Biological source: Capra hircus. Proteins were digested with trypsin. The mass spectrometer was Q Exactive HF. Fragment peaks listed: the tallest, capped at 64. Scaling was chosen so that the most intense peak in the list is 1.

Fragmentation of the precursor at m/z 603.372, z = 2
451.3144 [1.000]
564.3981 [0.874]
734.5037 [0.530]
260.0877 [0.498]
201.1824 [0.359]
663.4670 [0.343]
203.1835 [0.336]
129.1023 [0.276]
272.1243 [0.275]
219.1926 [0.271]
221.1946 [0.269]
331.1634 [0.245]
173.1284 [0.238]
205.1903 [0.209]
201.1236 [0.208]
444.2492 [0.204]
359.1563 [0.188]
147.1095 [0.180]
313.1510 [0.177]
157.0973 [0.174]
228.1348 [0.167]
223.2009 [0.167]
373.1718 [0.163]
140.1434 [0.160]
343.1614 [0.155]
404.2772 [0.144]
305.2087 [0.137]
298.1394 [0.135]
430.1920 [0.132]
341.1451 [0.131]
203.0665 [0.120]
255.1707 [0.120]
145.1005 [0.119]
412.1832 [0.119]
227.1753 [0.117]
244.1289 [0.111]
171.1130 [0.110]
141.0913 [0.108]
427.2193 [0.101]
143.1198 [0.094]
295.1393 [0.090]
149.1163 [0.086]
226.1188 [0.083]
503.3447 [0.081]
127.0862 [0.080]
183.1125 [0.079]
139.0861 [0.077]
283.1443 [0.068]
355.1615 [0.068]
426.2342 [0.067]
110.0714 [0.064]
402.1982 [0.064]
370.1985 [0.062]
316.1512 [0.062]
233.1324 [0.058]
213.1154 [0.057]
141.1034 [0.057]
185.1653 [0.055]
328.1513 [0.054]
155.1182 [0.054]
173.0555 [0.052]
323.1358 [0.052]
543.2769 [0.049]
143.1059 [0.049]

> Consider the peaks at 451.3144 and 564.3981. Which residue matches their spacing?
The difference is 113.0837, which corresponds to leucine or isoleucine (L/I), residue mass 113.0841.

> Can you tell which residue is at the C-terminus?
Lysine (K).

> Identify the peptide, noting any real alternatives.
{"LSDGVAVLK(+304.21)": "very high, 99%"}

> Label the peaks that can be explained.
mz,ion
451.3144,y1
564.3981,y2
663.4670,y3
734.5037,y4
201.1236,b2
316.1512,b3
373.1718,b4
543.2769,b6
183.1125,b2-H2O
298.1394,b3-H2O
355.1615,b4-H2O
173.1284,a2
228.1348,internal GVA
260.0877,internal SDG
272.1243,internal DGV
343.1614,internal DGVA
359.1563,internal SDGV

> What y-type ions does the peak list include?
y1, y2, y3 and y4.

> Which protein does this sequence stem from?
60 kDa heat shock protein, mitochondrial (HSPD1, A0A452DQM6), residues 397 to 405; it is shared, with other genes numbering 1.